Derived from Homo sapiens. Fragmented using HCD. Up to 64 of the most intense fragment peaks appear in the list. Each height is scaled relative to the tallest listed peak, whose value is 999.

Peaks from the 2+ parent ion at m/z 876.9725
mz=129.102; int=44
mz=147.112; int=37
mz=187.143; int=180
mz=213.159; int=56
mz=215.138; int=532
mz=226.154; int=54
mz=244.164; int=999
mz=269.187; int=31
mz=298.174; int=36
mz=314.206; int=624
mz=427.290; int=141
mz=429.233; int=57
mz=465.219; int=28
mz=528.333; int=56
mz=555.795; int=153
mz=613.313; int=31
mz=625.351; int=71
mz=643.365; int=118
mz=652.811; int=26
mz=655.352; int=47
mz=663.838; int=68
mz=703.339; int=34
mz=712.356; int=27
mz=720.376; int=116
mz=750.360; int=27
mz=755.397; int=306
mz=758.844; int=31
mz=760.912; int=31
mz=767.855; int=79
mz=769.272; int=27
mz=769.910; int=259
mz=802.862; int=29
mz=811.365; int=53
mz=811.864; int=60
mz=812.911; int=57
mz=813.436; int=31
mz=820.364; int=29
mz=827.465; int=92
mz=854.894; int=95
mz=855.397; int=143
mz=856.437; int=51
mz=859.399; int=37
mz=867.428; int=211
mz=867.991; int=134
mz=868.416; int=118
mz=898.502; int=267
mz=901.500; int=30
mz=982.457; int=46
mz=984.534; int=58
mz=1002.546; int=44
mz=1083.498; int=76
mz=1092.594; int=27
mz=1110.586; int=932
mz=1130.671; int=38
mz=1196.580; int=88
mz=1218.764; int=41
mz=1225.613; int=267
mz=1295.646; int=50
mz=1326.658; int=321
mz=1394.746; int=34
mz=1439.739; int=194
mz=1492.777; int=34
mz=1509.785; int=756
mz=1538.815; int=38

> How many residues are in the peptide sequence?
It has 16 residues.

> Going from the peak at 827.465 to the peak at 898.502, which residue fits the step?
The residue matching the gap of 71.037 is alanine (A), residue mass 71.037.

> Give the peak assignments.
ion	m/z
y1-H2O	129.102
y1	147.112
a2	187.143
int(LV)	213.159
b2	215.138
y2-H2O	226.154
y2	244.164
b3	314.206
b4	427.290
int(VLTD)	429.233
b5	528.333
y10++	555.795
y11++	613.313
b6-H2O	625.351
b6	643.365
y12++	663.838
y13++	720.376
b14++	755.397
y14-H2O++	760.912
y14++	769.910
y7	827.465
y8	898.502
y11	1225.613
y12	1326.658
b13	1394.746
y13	1439.739
b14-NH3	1492.777
b14	1509.785
y14	1538.815

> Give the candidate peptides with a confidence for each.
TLVLTDPDAPSRKDPK
Certainty: 99%

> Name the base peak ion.
That's y2 at m/z 244.164, in other words the last 2 residues (PK), charge 1+.

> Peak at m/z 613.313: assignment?
Ion: y11++. m/z: 613.313. Corresponds to the last 11 residues (DPDAPSRKDPK), charge 2+.